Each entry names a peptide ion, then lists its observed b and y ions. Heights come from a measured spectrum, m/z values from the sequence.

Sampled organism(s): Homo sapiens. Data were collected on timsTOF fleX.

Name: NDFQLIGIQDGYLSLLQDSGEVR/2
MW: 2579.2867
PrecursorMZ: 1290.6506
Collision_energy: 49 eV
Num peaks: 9
618.288 8 b5
788.394 8 b7
790.369 48 y7
901.478 100 b8
903.453 43 y8
1016.537 36 y9
1029.536 32 b9
1103.569 52 y10
1144.563 76 b10

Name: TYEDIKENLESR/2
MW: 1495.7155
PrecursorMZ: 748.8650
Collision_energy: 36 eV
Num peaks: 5
750.367 49 b6
875.458 100 y7
988.542 47 y8
993.452 77 b8
1103.569 79 y9

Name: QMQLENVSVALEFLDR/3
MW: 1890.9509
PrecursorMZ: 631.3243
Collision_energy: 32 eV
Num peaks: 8
843.403 49 b7
863.462 100 y7
930.435 73 b8
962.531 93 y8
1029.503 31 b9
1049.563 76 y9
1100.541 72 b10
1148.631 79 y10

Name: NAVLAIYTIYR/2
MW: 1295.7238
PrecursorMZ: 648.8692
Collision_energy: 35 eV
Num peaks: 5
715.377 10 y5
828.461 13 y6
899.499 28 y7
1012.583 100 y8
1111.651 8 y9

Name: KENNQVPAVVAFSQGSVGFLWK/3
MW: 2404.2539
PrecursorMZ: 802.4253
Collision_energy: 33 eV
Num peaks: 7
836.466 20 y7
881.448 57 b8
893.488 20 y8
980.500 94 b19^2+
980.516 100 b9
1037.042 96 b20^2+
1108.579 88 y10

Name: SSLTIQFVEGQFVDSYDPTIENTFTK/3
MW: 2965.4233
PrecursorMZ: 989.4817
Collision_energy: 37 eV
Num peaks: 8
876.483 51 b8
888.920 95 y15^2+
953.494 42 y8
981.460 79 y17^2+
1005.525 81 b9
1045.981 93 y18^2+
1050.547 65 y9
1165.573 100 y10

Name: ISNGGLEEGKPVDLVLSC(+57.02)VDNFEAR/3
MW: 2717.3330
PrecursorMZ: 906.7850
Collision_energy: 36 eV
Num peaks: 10
605.780 88 y10^2+
636.310 97 y5
850.405 36 y7
984.509 90 b19^2+
985.495 14 b10
1010.436 71 y8
1089.031 100 y19^2+
1097.468 54 y9
1099.044 62 b21^2+
1210.552 52 y10

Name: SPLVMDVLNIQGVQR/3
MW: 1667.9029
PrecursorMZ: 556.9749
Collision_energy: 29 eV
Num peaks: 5
814.453 94 y7
855.464 76 b8
927.537 100 y8
969.507 66 b9
1082.591 64 b10

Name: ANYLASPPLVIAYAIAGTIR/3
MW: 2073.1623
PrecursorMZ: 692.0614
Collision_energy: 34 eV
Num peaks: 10
630.887 16 y12^2+
863.517 13 y17^2+
864.494 32 y8
927.493 53 b9
935.531 53 y9
1026.562 84 b10
1048.615 100 y10
1139.646 43 b11
1147.683 15 y11
1260.767 34 y12

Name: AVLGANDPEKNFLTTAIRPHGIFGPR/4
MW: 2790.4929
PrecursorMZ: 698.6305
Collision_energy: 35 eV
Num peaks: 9
841.978 46 y15^2+
867.421 94 b9
880.479 44 y8
899.000 84 y16^2+
963.047 63 y17^2+
995.516 16 b10
1027.568 57 y18^2+
1076.095 100 y19^2+
1256.627 38 b12

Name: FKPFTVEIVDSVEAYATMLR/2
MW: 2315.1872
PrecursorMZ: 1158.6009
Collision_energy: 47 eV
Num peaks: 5
825.429 43 y7
954.471 100 y8
962.535 42 b8
1140.572 53 y10
1176.630 58 b10

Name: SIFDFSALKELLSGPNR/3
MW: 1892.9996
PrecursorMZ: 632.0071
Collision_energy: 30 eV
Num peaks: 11
530.268 100 y5
610.287 62 b5
626.335 29 b11^2+
643.352 47 y6
756.436 24 y7
847.449 40 y15^2+
881.440 11 b8
885.479 58 y8
1013.574 42 y9
1126.658 13 y10
1138.578 29 b10